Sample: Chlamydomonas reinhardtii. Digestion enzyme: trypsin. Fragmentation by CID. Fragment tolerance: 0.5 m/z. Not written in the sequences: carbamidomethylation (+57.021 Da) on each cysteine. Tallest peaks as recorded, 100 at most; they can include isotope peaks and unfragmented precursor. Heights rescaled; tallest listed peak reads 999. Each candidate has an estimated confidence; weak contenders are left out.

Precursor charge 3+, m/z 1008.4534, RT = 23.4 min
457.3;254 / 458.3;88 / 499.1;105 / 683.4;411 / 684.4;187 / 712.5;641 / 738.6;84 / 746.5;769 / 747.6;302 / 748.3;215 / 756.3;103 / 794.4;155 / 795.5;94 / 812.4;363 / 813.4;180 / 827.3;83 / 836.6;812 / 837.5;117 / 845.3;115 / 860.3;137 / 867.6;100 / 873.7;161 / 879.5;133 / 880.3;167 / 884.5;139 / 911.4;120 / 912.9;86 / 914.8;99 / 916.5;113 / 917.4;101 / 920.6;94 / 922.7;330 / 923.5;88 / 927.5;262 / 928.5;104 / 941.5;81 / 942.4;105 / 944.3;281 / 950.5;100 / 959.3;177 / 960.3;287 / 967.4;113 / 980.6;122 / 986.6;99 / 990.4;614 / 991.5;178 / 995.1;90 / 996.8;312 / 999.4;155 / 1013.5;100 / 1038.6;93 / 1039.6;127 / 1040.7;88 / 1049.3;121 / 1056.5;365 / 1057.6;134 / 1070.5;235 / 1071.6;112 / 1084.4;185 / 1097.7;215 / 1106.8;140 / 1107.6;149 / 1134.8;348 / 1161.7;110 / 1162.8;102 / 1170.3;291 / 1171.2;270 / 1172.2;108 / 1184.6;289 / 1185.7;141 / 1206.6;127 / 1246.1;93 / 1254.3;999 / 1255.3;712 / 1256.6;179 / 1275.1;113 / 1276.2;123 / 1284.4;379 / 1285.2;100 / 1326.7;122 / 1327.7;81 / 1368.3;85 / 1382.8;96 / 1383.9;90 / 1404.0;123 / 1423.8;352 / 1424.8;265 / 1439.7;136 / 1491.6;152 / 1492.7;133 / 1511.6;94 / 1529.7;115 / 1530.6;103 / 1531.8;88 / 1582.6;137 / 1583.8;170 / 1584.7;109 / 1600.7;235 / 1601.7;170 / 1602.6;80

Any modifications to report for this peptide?
No.

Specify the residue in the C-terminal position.
Lysine, symbol K.

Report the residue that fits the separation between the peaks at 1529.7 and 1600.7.
Difference 71.0, in line with alanine (A) (residue mass 71.0).

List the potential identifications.
EEEEPAAKEEEEEAPAAKEDEPEPAAAK
Match probability: 0.99

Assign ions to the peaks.
y5 457.3, y5 isotope 458.3, y7 683.4, y7 isotope 684.4, y14++ 712.5, b7 756.3, y8-H2O 794.4, y8 or y16++ 812.4, y24+++ 836.6, b17++ 920.6, y26+++ 922.7, y9 927.5, y9 isotope 928.5, y18++ 941.5, b9 1013.5, y10-H2O 1038.6, b19++ 1049.3, y10 1056.5, y10 isotope 1057.6, y20++ 1070.5, b20-H2O++ 1097.7, b20++ 1106.8, y21++ 1134.8, y22++ 1170.3, y11 1184.6, y11 isotope 1185.7, y24++ 1254.3, b23++ 1284.4, y13 1326.7, y13 isotope 1327.7, b25++ 1368.3, y14 1423.8, y14 isotope 1424.8, b13 1529.7, b13 isotope 1530.6, b14 1600.7, b14 isotope 1601.7

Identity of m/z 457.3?
m/z 457.3 corresponds to y5, i.e. the last 5 residues (PAAAK), charge 1+.

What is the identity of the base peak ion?
That peak, m/z 1254.3, is y24++: the last 24 residues (PAAKEEEEEAPAAKEDEPEPAAAK), charge 2+.